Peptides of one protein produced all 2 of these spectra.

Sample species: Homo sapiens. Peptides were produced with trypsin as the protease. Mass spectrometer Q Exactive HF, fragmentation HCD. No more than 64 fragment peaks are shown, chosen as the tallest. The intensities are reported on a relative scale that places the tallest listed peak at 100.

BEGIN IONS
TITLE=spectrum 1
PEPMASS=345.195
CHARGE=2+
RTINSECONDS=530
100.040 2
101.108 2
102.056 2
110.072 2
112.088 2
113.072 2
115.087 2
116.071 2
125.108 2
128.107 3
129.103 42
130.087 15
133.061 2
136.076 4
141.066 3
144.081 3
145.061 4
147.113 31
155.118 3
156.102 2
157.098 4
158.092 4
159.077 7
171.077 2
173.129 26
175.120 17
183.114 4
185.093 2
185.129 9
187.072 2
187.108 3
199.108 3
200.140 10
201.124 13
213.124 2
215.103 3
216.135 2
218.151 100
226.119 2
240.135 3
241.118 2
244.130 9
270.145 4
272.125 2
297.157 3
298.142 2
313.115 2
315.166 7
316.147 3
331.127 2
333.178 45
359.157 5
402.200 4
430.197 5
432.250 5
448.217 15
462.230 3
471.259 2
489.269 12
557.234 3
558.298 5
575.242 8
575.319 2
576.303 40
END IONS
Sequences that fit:
1. ISGVN(+0.98)AK: secure, 99%
Ions assigned: 101.108 imm. K | 129.103 y1-H2O | 130.087 y1-NH3 | 145.061 internal SG | 147.113 y1 | 157.098 internal GV | 159.077 internal N(+0.98)A-CO | 173.129 a2 | 183.114 b2-H2O | 187.072 internal N(+0.98)A | 187.108 internal VN(+0.98)-CO | 200.140 y2-H2O | 201.124 b2 | 215.103 internal VN(+0.98) | 218.151 y2 | 226.119 internal SGV-H2O | 240.135 b3-H2O | 244.130 internal SGV | 272.125 internal GVN(+0.98) | 315.166 y3-H2O | 333.178 y3 | 359.157 internal SGVN(+0.98) | 432.250 y4 | 489.269 y5 | 576.303 y6

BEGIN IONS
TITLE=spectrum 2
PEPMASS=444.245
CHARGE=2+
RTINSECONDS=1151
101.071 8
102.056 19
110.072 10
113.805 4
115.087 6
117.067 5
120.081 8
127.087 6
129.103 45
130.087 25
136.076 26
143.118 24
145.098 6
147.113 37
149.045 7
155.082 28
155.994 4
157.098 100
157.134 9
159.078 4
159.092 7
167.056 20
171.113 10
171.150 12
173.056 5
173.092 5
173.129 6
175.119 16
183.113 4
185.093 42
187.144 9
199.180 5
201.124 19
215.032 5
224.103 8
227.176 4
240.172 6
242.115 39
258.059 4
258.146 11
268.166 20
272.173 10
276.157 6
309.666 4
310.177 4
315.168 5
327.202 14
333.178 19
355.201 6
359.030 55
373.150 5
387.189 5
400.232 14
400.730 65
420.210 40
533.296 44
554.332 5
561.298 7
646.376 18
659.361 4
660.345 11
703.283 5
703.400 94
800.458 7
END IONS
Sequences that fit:
1. SPGILSGEK: secure, 99%
Ions assigned: 102.056 imm. E | 127.087 internal PG-CO | 129.103 y1-H2O | 130.087 y1-NH3 | 143.118 internal GI-CO | 147.113 y1 | 155.082 internal PG | 157.098 a2 | 171.113 internal GI | 173.129 internal LS-CO | 183.113 internal LS-H2O | 185.093 b2 | 199.180 internal IL-CO | 201.124 internal LS | 224.103 b3-H2O | 227.176 internal IL | 242.115 b3 | 258.146 y2-H2O | 268.166 internal PGI | 276.157 y2 | 315.168 y3-H2O | 327.202 a4 | 333.178 y3 | 355.201 b4 | 387.189 internal LSGE | 400.730 y8^2+ | 420.210 y4 | 533.296 y5 | 646.376 y6 | 703.400 y7 | 800.458 y8

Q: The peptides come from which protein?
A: EH domain-containing protein 4 (EHD4, Q9H223).

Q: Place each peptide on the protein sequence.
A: SPGILSGEK (157-165), ISGVNAK (465-471).

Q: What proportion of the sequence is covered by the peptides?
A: A total of 16 of 541 residues (3%).